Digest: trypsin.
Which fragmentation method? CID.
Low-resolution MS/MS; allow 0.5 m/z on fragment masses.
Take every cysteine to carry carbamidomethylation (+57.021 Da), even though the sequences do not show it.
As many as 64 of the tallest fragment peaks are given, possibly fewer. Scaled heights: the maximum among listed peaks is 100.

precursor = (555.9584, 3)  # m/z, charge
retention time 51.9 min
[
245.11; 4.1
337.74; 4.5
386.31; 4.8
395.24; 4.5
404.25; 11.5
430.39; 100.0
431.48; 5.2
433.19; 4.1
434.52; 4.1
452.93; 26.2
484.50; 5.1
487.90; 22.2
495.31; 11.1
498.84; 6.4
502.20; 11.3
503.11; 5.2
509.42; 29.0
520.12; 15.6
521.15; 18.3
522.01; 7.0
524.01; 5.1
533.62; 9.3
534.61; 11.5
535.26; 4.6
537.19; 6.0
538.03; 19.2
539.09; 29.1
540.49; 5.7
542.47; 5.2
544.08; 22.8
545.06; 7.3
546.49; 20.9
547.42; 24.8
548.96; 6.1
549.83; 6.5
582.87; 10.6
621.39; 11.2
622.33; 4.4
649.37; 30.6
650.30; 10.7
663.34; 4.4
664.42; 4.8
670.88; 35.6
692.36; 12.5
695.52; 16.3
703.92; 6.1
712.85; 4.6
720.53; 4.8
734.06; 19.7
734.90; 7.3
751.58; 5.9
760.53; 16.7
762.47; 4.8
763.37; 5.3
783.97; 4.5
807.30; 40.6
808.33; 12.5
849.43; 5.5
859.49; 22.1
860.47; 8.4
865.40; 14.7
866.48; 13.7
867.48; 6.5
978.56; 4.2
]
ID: RFESTADPLFNQLK (99%)
Modifications: none; Chemical formula: C75H116N20O23; Error: +0.7 ppm; Share of listed intensity explained: 49%; Cleavages seen: 10 of 13; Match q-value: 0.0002; Precursor neutral mass: 1664.853 Da; Stretches of unproven order: R1-E3, N11-Q12
Labelled peaks: 649.37 [y(5)]; 762.47 [y(6)]; 859.49 [y(7)]; 430.39 [y(7)^2]; 487.90 [y(8)^2]; 433.19 [b(3)]; 520.12 [b(4)]; 621.39 [b(5)]; 692.36 [b(6)]; 807.30 [b(7)]; 404.25 [b(7)^2]; 452.93 [b(8)^2]; 509.42 [b(9)^2]; 582.87 [b(10)^2]; 703.92 [b(12)^2]; 760.53 [b(13)^2]; 502.20 [y(4) or b(4)-H2O]; 622.33 [b(5) isotope]; 650.30 [y(5) isotope]; 808.33 [b(7) isotope]; 860.47 [y(7) isotope]